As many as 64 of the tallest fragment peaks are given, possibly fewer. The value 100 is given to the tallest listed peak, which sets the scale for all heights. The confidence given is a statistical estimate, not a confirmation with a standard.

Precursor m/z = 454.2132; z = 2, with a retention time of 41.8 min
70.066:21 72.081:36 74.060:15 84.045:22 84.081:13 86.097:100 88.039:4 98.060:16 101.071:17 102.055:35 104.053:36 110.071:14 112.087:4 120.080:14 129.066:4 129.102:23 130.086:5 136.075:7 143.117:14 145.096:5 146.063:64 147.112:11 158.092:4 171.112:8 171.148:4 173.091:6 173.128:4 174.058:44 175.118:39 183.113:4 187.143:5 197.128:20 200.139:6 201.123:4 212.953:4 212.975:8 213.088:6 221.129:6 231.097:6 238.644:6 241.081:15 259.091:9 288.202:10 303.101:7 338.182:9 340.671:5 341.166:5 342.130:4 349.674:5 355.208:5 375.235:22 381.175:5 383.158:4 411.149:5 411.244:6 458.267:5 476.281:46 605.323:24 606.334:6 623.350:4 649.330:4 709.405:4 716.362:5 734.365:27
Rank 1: (ac)-MEETSLR
Chance of being right: 99%
PTMs: acetylation on the N-terminus | Molecular formula: C36H62N10O15S | Theoretical neutral mass: 906.4117 Da | Precursor mass error: +0.2 ppm | Matched intensity: 62% | Cleavages seen: 6 of 6 | Order not fixed by the main ion series: none
Annotation:
70.066 21 none
72.081 36 none
74.060 15 imm T
84.045 22 imm E-H2O
84.081 13 none
86.097 100 imm L/I
88.039 4 none
98.060 16 none
101.071 17 none
102.055 35 imm E
104.053 36 imm M
110.071 14 none
112.087 4 imm R-NH3
120.080 14 none
129.066 4 none
129.102 23 none
130.086 5 none
136.075 7 none
143.117 14 none
145.096 5 none
146.063 64 a1
147.112 11 none
158.092 4 y1-NH3
171.112 8 none
171.148 4 none
173.091 6 none
173.128 4 internal SL-CO
174.058 44 b1
175.118 39 y1
183.113 4 internal SL-H2O
187.143 5 none
197.128 20 none
200.139 6 none
201.123 4 internal SL
212.953 4 none
212.975 8 none
213.088 6 internal ET-H2O
221.129 6 none
231.097 6 internal ET
238.644 6 y4 2+
241.081 15 internal EE-H2O
259.091 9 internal EE
288.202 10 y2
303.101 7 b2
338.182 9 none
340.671 5 none
341.166 5 none
342.130 4 none
349.674 5 none
355.208 5 none
375.235 22 y3
381.175 5 none
383.158 4 none
411.149 5 none
411.244 6 none
458.267 5 y4-H2O
476.281 46 y4
605.323 24 y5
606.334 6 none
623.350 4 none
649.330 4 none
709.405 4 none
716.362 5 none
734.365 27 y6

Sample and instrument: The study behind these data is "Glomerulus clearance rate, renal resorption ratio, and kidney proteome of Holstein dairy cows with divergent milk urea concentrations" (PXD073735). Source species: Bos taurus. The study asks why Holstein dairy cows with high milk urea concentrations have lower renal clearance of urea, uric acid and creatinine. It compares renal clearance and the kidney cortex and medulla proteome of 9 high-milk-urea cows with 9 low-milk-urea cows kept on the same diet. Sample details: strain: German Holstein; material: kidney cortex and medulla; medium: total mixed ration, 15% crude protein. The proteins underwent trypsin digestion. Instrument: Q Exactive HF.